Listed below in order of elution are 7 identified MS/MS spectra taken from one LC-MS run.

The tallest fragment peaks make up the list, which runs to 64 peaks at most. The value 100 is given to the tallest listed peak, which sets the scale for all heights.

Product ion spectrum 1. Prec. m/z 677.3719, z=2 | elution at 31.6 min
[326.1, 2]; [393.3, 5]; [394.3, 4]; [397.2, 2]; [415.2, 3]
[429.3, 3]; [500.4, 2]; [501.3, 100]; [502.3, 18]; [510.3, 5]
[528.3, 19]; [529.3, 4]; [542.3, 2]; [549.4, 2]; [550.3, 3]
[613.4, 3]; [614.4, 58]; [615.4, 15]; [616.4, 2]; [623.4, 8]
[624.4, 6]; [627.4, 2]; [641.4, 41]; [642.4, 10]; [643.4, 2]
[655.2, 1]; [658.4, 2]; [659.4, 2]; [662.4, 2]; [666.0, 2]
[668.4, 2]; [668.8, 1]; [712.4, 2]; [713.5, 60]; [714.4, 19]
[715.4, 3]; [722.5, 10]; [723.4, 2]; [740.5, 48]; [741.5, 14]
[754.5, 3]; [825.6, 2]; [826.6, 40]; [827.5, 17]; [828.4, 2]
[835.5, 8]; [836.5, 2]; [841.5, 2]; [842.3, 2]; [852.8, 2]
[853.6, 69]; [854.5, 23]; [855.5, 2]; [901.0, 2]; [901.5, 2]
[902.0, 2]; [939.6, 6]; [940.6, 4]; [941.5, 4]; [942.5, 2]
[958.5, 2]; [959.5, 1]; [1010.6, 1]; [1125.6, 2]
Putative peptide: EVDALIVIPNDR
Assignment confidence: near certain
Peaks accounted for: {"y4": 501.3, "b8": 853.6, "y6": 713.5, "y5": 614.4, "b7": 740.5, "b6": 641.4, "y7": 826.6, "b8 iso1": 854.5, "y6 iso1": 714.4, "b5": 528.3, "y4 iso1": 502.3, "y7 iso1": 827.5, "y5 iso1": 615.4, "b7 iso1": 741.5, "b6 iso1": 642.4, "b7-H2O": 722.5, "b6-H2O": 623.4, "b8-H2O": 835.5, "y8": 939.6, "b5-H2O": 510.3, "b5 iso1": 529.3, "y8 iso1": 940.6, "b4": 415.2, "y10": 1125.6, "b8-H2O iso1": 836.5, "b7-H2O iso1": 723.4, "b4-H2O": 397.2, "a5": 500.4, "b3-H2O": 326.1}

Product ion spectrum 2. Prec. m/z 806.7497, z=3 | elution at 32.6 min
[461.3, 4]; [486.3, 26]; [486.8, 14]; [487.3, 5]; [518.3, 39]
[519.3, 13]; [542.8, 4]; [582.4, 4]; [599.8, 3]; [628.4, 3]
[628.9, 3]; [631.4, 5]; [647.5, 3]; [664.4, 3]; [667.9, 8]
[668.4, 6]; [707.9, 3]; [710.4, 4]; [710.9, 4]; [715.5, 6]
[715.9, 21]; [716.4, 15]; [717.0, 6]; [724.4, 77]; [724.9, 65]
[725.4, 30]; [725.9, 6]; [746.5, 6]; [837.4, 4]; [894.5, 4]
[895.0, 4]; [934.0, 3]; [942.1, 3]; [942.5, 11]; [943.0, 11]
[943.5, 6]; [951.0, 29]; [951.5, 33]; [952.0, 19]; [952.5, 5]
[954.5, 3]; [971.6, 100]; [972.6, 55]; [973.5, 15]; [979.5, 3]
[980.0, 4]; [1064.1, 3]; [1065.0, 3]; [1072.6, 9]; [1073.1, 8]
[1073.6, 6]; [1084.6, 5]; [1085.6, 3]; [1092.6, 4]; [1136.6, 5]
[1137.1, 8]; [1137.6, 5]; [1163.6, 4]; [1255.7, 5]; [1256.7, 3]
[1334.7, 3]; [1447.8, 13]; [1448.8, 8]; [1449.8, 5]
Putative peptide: KGLANYGPSGFAGNLPQDIGWQK
Assignment confidence: very likely
Peaks accounted for: {"y8": 971.6, "b15++": 724.4, "y8 iso1": 972.6, "y4": 518.3, "b19++": 951.0, "y8++": 486.3, "b15": 1447.8, "y4 iso1": 519.3, "b21++": 1072.6, "b14++": 667.9, "b15 iso1": 1448.8, "y6": 746.5, "y5": 631.4, "y9": 1084.6, "y11": 1255.7, "b18++": 894.5, "b11": 1092.6, "b12++": 582.4, "y3": 461.3, "b12": 1163.6, "b20++": 979.5, "y11++": 628.4, "b14": 1334.7, "y8-NH3": 954.5, "y9 iso1": 1085.6, "b6": 647.5, "y11 iso1": 1256.7}

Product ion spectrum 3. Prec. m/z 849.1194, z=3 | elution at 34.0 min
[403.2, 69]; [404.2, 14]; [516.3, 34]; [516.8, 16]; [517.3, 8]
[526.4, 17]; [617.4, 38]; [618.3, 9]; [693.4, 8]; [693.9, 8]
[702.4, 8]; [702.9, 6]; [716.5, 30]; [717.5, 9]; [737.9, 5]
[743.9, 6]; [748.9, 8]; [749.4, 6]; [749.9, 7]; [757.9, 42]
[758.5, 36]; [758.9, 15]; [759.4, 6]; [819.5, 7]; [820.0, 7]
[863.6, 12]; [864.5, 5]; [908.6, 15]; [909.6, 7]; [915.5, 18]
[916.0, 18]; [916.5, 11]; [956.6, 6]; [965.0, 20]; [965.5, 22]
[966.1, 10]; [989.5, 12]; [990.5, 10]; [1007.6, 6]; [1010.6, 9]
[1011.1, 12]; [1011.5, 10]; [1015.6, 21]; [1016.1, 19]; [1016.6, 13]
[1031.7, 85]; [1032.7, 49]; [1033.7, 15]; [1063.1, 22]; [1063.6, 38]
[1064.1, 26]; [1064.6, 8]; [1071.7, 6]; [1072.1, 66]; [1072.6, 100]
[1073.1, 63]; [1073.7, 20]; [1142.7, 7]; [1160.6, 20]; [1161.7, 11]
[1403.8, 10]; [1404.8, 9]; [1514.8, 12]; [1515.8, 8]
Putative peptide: VANKIPATIYAGGEEPAFVTLPMR
Assignment confidence: very likely
Peaks accounted for: {"y9": 1031.7, "y3": 403.2, "b21++": 1072.1, "y9 iso1": 1032.7, "b15++": 757.9, "y5": 617.4, "b21-NH3++ or b21-H2O++": 1063.6, "y4": 516.3, "y6": 716.5, "b20++": 1015.6, "b19++": 965.0, "y10": 1160.6, "b18++": 915.5, "b5": 526.4, "b9": 908.6, "y3 iso1": 404.2, "b15": 1514.8, "y7": 863.6, "y10 iso1": 1161.7, "y13": 1403.8, "y6 iso1": 717.5, "y5 iso1": 618.3, "y13 iso1": 1404.8, "y19++": 1010.6, "b15 iso1": 1515.8, "y13++": 702.4, "y15++": 819.5, "b11": 1142.7, "b9 iso1": 909.6, "b10": 1071.7, "y14++": 737.9, "y7 iso1": 864.5}

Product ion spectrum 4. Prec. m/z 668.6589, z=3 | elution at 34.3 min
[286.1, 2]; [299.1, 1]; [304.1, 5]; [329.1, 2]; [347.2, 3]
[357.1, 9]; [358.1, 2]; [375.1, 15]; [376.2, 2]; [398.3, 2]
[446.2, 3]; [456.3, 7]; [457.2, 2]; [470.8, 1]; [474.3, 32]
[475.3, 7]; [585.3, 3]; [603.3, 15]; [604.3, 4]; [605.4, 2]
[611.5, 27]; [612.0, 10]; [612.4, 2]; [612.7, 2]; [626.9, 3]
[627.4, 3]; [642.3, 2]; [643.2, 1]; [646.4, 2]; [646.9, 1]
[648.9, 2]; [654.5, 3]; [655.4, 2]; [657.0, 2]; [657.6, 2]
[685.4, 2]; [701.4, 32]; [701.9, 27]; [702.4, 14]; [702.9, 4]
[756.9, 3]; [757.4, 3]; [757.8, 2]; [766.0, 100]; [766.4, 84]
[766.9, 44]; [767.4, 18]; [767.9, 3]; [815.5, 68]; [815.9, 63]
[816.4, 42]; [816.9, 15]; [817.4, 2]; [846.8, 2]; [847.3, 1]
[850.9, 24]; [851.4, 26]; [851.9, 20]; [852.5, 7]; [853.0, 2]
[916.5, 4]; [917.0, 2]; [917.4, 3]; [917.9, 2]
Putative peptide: GDMAVEC[+45.9877]PLEEVPLATKR
Assignment confidence: very likely
Peaks accounted for: {"y13++": 766.0, "y14++": 815.5, "b5": 474.3, "y12++": 701.4, "y15++": 850.9, "b4": 375.1, "b6": 603.3, "b4-H2O": 357.1, "b5-H2O": 456.3, "b3": 304.1, "b6 iso1": 604.3, "y16++": 916.5, "a5": 446.2, "y11++": 626.9, "a4": 347.2, "b6-H2O": 585.3, "b4 iso1": 376.2, "b4-H2O iso1": 358.1, "b5-H2O iso1": 457.2}

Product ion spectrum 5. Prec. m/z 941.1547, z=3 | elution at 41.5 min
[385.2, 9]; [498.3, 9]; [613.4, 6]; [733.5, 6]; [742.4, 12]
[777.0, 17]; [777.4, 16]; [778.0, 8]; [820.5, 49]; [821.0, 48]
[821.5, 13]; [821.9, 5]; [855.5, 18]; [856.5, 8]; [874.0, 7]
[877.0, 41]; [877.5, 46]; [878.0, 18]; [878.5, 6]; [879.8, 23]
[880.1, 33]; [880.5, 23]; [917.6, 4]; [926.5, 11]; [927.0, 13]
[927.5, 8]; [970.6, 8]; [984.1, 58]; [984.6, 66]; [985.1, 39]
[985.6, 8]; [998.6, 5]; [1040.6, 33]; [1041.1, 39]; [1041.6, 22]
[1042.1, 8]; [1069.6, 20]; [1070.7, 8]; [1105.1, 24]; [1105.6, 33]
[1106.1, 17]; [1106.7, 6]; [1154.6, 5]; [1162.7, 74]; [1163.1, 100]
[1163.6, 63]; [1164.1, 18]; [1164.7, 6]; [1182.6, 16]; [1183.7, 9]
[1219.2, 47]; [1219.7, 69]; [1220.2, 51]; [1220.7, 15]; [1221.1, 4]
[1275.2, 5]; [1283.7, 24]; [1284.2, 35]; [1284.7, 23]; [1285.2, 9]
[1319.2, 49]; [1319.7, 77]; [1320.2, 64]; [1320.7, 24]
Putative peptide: AIAELDELDVISSNIIQDHVQELEK
Assignment confidence: near certain
Peaks accounted for: {"y20++": 1162.7, "y17++": 984.1, "y23++": 1319.2, "y14++": 820.5, "y21++": 1219.2, "y15++": 877.0, "y18++": 1040.6, "y23+++": 880.1, "y19++": 1105.1, "y22++": 1283.7, "b10": 1069.6, "b8": 855.5, "y13++": 777.0, "b11": 1182.6, "b7": 742.4, "y16++": 926.5, "b4": 385.2, "b11 iso1": 1183.7, "b5": 498.3, "b10 iso1": 1070.7, "b8 iso1": 856.5, "b6": 613.4, "y12++": 733.5}

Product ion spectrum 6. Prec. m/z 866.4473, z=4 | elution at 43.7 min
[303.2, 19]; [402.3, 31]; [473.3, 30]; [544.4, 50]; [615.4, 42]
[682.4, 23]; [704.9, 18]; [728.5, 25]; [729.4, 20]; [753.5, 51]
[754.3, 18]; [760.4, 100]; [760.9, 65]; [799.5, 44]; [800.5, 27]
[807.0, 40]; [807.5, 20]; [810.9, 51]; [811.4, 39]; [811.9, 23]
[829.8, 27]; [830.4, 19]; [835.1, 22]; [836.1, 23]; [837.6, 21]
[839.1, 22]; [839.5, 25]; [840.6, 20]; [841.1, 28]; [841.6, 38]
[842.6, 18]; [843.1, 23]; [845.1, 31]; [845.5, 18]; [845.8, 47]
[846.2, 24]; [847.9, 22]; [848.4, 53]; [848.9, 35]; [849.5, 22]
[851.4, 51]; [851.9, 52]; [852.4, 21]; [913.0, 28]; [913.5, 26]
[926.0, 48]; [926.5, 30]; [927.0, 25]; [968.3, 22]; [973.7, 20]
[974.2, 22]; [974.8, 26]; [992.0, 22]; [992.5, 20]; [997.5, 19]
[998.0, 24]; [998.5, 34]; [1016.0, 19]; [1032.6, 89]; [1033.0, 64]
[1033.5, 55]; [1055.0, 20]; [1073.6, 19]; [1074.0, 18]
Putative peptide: IPVVSSVAPNEEDATEVLNVNADSAAAALAAAVGAR
Assignment confidence: very likely
Peaks accounted for: {"b20++": 1032.6, "b8": 753.5, "y6": 544.4, "b18++": 926.0, "y9": 799.5, "y7": 615.4, "y18++": 807.0, "y4": 402.3, "y5": 473.3, "y20++": 913.0, "y9 iso1": 800.5, "y8": 728.5, "b7": 682.4, "y3": 303.2, "b8 iso1": 754.3}

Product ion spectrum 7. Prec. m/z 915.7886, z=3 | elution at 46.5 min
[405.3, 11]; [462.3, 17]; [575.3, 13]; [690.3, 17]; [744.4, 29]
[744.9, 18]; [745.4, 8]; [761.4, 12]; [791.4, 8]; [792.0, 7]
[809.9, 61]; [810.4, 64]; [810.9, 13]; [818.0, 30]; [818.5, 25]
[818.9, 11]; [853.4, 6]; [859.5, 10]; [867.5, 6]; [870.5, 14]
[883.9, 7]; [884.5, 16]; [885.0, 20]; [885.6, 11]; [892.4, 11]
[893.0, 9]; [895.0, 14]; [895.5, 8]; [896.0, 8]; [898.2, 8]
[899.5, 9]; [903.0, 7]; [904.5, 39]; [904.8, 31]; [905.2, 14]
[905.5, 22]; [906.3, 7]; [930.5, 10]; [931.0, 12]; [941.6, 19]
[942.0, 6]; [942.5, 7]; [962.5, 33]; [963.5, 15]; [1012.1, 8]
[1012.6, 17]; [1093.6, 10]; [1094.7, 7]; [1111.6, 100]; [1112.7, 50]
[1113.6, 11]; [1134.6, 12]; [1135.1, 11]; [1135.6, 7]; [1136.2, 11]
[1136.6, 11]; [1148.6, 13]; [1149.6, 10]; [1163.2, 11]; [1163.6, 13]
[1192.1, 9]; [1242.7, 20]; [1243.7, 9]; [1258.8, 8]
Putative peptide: GASGSVLNAIAAVM[Oxidation]PELWGGSADLGGSNK
Assignment confidence: very likely
Peaks accounted for: {"b13": 1111.6, "b13 iso1": 1112.7, "y11": 962.5, "y16++": 818.0, "y15++ or y8-NH3": 744.4, "y10": 905.5, "b11": 941.6, "y5": 462.3, "y7": 690.3, "b12": 1012.6, "y11 iso1": 963.5, "b10": 870.5, "y12": 1148.6, "y6": 575.3, "y8": 761.4, "y4": 405.3, "b18++": 892.4, "b13-H2O": 1093.6, "y12 iso1": 1149.6, "b14": 1258.8, "y10 iso1": 906.3, "y18++": 903.0, "y17++": 867.5, "b10-NH3": 853.4}

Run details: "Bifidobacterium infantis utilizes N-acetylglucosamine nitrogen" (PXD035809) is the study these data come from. The study covers Bifidobacterium longum subsp. infantis and Bifidobacterium longum subsp. infantis ATCC 15697 = JCM 1222 = DSM 20088. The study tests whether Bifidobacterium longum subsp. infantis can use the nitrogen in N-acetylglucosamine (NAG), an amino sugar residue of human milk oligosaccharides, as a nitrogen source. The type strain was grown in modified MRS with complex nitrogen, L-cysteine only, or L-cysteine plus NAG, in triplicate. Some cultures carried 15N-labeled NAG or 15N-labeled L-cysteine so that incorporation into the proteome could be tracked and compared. Sample conditions: strain: ATCC 15697 (UMA 272); material: cells; medium: modified MRS with L-cysteine 0.03% only; time: mid-exponential phase. Protein cleavage by trypsin. Mass spectrometer: Orbitrap Fusion. Fragment masses are of low resolution, good to about 0.5 m/z.